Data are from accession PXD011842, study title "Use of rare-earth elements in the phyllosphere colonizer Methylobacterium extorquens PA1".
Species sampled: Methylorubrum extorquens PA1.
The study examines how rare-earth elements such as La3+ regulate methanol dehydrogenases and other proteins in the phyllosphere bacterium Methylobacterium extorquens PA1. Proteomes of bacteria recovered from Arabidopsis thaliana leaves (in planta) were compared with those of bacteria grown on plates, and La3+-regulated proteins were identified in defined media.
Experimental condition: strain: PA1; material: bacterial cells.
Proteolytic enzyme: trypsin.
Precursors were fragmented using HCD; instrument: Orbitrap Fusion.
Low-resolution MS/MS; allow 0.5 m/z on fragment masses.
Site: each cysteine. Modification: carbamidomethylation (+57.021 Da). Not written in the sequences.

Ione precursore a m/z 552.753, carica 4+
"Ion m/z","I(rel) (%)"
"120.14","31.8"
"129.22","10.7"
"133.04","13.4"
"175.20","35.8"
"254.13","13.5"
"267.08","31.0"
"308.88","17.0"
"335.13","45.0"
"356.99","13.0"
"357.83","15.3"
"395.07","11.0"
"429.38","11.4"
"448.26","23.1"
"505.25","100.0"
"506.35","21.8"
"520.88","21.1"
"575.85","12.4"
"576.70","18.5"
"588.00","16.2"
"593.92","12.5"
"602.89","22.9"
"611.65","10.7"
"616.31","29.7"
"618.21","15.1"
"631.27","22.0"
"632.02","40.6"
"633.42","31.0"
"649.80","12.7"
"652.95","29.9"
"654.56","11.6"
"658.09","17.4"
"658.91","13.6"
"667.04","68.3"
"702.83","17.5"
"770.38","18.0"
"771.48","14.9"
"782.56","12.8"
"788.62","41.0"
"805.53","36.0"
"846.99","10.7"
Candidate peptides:
1. FFDDHKTNGAQAAGDQGLCR, strong
PTMs: only the fixed ones
Chemical formula: C92H138N30O32S
Monoisotopic mass: 2206.9814 Da
Backbone bonds with an ion: 8 of 19
From protein: Uncharacterized protein (BK022_23385, A0A1S1P0S4)
Protein's organism: Methylorubrum extorquens
Peaks accounted for:
  120.14 imm F
  175.20 y1
  267.08 a2
  335.13 y2
  448.26 y3
  505.25 y4
  506.35 y4 13C
  616.31 y5-NH3
  631.27 b11^2+
  633.42 y5
  658.09 b12-H2O^2+
  667.04 b12^2+
  788.62 b15^2+
  805.53 y7